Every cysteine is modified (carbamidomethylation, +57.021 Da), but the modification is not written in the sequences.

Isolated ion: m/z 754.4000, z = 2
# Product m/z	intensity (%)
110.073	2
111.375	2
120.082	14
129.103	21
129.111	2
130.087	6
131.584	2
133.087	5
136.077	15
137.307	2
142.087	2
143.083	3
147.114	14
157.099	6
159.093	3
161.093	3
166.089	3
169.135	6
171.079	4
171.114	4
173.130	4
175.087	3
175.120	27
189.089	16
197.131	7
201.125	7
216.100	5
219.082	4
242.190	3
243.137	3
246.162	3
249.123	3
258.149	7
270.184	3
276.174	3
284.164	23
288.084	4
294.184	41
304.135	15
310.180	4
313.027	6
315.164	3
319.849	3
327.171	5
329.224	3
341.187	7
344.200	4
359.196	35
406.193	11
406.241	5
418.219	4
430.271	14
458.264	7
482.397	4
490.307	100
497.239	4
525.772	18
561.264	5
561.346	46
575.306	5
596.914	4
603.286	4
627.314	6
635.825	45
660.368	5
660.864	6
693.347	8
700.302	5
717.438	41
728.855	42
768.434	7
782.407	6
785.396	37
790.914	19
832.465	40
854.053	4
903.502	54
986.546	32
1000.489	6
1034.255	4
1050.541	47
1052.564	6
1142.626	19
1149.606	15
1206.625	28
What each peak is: 147.114 y1 +K, 294.184 y2 +F, 490.307 y4 +PV, 561.346 y5 +A, 717.438 y7 +GV, 832.465 y8 +D, 903.502 y9 +A, 1050.541 y10 +M[Oxidation], 525.772 y10^2+, 1149.606 y11 +V, 575.306 y11^2+, 1206.625 y12 +G, 660.368 y13^2+ +L, 189.089 b2 +TS, 359.196 b4 +LG, 458.264 b5 +V, 129.103 y1-H2O, 130.087 y1-NH3, 276.174 y2-H2O, 986.546 y10-CH4SO, 1142.626 y12-CH4SO, 171.079 b2-H2O, 284.164 b3-H2O, 341.187 b4-H2O, 1000.489 b11-H2O, 161.093 a2, 430.271 a5, 157.099 int GV, 169.135 int PV-CO, 171.114 int LG, 173.130 int SL-CO, 197.131 int PV, 201.125 int SL, 219.082 int M[Oxidation]A, 258.149 int SLG, 270.184 int LGV, 304.135 int GVM[Oxidation], 344.200 int PVF, 120.082 imm. F, 660.864 y13^2+ iso1
Peptide: TSLGVM[Oxidation]ADGVAPVFK
Estimated confidence: 99%
Lower-ranked matches: none close
PTMs: oxidation on M6 | Share of listed intensity explained: 68%

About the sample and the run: The specimen is from Homo sapiens. Fragment ions were generated by HCD.